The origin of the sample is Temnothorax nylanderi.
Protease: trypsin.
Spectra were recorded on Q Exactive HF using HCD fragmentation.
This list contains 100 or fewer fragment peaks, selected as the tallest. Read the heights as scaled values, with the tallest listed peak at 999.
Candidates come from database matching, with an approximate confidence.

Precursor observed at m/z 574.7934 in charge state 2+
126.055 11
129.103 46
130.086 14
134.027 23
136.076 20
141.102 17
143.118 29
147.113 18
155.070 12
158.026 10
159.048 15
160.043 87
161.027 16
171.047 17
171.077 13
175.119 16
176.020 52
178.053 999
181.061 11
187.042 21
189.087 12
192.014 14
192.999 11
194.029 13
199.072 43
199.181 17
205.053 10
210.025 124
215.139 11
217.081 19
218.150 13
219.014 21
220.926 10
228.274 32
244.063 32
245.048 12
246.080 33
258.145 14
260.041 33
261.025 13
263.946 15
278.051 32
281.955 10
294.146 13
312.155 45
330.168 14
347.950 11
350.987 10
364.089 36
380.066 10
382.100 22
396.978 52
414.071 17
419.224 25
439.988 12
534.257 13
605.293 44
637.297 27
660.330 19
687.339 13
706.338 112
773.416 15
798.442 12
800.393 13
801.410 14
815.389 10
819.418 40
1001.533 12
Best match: ESLLTADSNAK (prob. 99%)
PTMs: none
Elemental formula: C47H81N13O20
Theoretical neutral mass: 1147.5721 Da
Error: +0.1 ppm
Intensity explained: 19%
Bond coverage: 8 of 10
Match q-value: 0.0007
Residues the ladder does not order: E1-S2, S8-N9
Peak labels: y7 706.338 | y1-H2O 129.103 | b3-H2O 312.155 | y6 605.293 | b2-H2O 199.072 | y8 819.418 | y4 419.224 | b2 217.081 | y1 147.113 | b3 330.168 | y8-H2O 801.410 | y1-NH3 130.086 | y2 218.150 | y5 534.257 | y6-H2O++ 294.146 | a2 189.087 | y10-H2O 1001.533